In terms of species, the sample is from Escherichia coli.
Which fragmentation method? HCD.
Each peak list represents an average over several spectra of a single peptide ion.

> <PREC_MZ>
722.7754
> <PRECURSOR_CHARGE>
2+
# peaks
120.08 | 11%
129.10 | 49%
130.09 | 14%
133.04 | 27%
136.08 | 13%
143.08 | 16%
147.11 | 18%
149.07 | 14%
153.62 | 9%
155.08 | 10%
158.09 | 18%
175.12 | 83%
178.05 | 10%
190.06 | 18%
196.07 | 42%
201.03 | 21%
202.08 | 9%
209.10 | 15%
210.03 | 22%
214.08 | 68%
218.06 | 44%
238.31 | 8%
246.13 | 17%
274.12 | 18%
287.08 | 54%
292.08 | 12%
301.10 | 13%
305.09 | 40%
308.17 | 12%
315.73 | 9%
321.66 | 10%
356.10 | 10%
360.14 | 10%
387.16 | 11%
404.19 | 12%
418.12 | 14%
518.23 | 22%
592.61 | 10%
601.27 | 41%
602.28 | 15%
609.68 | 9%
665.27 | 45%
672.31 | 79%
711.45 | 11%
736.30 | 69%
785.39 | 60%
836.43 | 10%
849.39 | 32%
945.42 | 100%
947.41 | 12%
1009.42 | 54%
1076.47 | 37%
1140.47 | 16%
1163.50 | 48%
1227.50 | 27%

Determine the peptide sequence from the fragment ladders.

Precursor record: m/z 722.7754 | charge 2+ | neutral mass 1443.536 Da.

y ions, from the C-terminus, starting at water plus a proton (19.018):
y1 175.12: +156.10 = R
y3 404.19: +229.07 = a gap that fits D + N (order open)
y4 518.23: +114.04 = N
y5 665.27: +147.04 = M(+15.99)
y6 736.30: +71.03 = A
y7 849.39: +113.09 = L/I
y? 1009.42: +160.03 = a gap that fits C + G (order open)
y? 1140.47: +131.05 = M
y? 1227.50: +87.03 = S
From: last y ion; to: whole peptide (MH+); difference: 217.04 = a gap that fits C + N (order open)

The b ions, taken from the N-terminus, build up from a proton (1.007):
b2 218.06: +217.05 = a gap that fits C + N (order open)
b3 305.09: +87.03 = S

What the steps support is [gap 217.05]SM[gap 160.03]LAM[Oxidation]N[gap 229.07]R; they leave the rest open. L = Leu or Ile.

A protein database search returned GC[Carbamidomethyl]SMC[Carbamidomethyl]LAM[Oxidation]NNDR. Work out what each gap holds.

The gap of 217.05 is GC[Carbamidomethyl], calculated 217.052.
The gap of 160.03 is C[Carbamidomethyl], calculated 160.031.
The gap of 229.07 is ND, calculated 229.070.
Peptide mass: 1443.536 Da (calculated).

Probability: 99%
Fragment ions: 133.04 Imm-C(cam); 158.09 y1-17; 175.12 y1; 190.06 a2; 218.06 b2; 287.08 b3-18; 305.09 b3; 387.16 y3-17; 404.19 y3; 418.12 b4-18; 518.23 y4; 601.27 y5-64; 602.28 y5-64 13C; 665.27 y5; 672.31 y6-64; 736.30 y6; 785.39 y7-64; 849.39 y7; 945.42 y8-64; 1009.42 y8; 1076.47 y9-64; 1140.47 y9; 1163.50 y10-64; 1227.50 y10